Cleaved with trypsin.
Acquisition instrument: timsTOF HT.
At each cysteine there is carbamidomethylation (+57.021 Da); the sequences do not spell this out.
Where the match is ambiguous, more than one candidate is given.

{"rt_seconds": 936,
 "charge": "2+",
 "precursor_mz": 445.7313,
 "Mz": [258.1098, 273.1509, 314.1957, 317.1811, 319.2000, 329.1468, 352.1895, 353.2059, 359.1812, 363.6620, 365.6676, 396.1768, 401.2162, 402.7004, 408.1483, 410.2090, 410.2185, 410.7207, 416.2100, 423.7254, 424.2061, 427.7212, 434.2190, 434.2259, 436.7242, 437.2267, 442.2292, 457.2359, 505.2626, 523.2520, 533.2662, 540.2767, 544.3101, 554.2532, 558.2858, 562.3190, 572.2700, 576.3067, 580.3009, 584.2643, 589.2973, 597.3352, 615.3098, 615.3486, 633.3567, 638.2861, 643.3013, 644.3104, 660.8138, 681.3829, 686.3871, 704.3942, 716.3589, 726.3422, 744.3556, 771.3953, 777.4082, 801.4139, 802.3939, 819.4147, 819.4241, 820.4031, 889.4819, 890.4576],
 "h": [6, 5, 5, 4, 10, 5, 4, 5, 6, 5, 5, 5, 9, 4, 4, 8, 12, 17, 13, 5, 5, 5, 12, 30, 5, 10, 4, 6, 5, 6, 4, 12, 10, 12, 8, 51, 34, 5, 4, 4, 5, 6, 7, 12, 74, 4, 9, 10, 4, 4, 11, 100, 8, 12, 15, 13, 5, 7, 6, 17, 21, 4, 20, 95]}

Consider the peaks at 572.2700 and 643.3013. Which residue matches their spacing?
Observed 71.0313, residue mass 71.0371, matched to alanine (A).

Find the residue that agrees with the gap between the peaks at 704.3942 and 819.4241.
The observed gap, 115.0299, agrees with the residue mass of aspartate (D), 115.0269.

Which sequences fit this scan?
ADAAKDATK [high]

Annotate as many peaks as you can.
y3 319.2000
y4 434.2259
y5 562.3190
y6 633.3567
y6^2 317.1811
y7 704.3942
y8 819.4241
y8^2 410.2185
b3 258.1098
b4 329.1468
b5 457.2359
b6 572.2700
b7 643.3013
b8 744.3556
y4-H2O 416.2100
y5-H2O 544.3101
y5-NH3^2 273.1509
y6-H2O 615.3486
y7-H2O 686.3871
y8-H2O 801.4139
y8-NH3 802.3939
y8-H2O^2 401.2162
b6-H2O 554.2532
b8-H2O 726.3422
a7 615.3098
a8 716.3589
prec-H2O^2 436.7242
prec-NH3^2 437.2267
prec 890.4576